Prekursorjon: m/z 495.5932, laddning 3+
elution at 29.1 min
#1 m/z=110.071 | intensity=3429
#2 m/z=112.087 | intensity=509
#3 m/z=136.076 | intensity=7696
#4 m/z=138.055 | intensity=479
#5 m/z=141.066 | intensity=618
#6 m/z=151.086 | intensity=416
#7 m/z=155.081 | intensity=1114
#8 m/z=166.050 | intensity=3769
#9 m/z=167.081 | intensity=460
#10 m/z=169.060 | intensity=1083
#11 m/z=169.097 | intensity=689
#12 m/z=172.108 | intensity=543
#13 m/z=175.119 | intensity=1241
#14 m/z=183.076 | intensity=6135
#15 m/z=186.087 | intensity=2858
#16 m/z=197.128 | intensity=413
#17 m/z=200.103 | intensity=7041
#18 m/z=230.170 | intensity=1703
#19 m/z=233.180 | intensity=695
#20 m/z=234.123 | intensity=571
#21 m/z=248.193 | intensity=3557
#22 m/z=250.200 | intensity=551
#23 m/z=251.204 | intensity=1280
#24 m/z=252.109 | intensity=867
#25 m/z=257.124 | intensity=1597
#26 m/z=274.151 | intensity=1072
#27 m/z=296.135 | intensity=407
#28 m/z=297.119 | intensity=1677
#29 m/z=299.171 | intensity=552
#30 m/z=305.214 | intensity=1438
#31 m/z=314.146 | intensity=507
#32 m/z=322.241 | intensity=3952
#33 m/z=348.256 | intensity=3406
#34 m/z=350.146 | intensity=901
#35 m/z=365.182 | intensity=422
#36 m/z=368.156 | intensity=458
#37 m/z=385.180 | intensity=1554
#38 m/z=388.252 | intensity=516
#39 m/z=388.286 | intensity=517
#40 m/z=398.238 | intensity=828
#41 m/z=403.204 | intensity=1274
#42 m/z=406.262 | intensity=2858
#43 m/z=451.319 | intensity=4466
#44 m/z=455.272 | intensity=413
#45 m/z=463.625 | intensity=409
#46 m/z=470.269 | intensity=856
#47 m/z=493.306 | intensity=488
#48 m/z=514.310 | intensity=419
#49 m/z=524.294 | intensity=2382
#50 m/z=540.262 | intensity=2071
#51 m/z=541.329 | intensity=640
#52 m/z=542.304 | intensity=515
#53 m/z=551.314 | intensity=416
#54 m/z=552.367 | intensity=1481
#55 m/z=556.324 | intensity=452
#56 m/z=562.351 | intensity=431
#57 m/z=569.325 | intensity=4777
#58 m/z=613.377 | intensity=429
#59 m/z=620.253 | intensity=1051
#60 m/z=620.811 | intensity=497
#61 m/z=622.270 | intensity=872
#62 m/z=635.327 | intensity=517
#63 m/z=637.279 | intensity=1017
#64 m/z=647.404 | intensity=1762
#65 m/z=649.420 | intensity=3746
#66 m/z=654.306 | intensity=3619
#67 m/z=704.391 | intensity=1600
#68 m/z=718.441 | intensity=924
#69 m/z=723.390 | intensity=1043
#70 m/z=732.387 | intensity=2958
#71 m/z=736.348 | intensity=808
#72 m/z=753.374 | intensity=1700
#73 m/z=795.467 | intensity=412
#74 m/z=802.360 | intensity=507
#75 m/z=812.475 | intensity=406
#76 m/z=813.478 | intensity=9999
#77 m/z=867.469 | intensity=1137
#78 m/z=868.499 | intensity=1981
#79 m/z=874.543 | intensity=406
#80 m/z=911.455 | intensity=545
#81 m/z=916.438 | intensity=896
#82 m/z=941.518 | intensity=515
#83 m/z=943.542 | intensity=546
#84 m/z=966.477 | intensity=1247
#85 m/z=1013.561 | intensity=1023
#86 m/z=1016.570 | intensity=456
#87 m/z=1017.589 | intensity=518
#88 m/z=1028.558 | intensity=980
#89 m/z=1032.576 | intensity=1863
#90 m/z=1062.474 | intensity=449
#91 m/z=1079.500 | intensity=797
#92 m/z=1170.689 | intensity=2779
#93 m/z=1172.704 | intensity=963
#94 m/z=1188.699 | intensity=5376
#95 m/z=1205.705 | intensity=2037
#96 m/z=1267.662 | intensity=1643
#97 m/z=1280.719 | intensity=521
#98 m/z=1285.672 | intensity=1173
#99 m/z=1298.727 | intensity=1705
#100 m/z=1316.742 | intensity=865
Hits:
* [+304.2071]-TYYVNHNNR (highly likely, 90%)
Modifications: a TMTpro tag on the N-terminus | Theoretical neutral mass: 1483.7493 Da | Error: +5.7 ppm | Explained intensity: 26% | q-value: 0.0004 | Protein: HECT-type E3 ubiquitin transferase (Nedd4l, A0A0G2JUY1) | Organism: Rattus norvegicus | Order not shown by the fragments: none
Peak assignments:
110.071 imm(H)
112.087 imm(R-NH3)
136.076 imm(Y)
175.119 y1
305.214 cleaved tag
403.204 y3
406.262 b1
540.262 y4
541.329 a2
551.314 b2-H2O
569.325 b2
637.279 y5-NH3
654.306 y5
704.391 a3
732.387 b3
736.348 y6-NH3
753.374 y6
916.438 y7
1062.474 y8-NH3
1079.500 y8

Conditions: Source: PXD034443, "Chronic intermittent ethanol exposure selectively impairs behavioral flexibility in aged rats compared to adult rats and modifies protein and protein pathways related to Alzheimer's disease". Organism of origin: Rattus norvegicus. Enzymatic digestion was performed using trypsin. Instrument of acquisition: Q Exactive HF.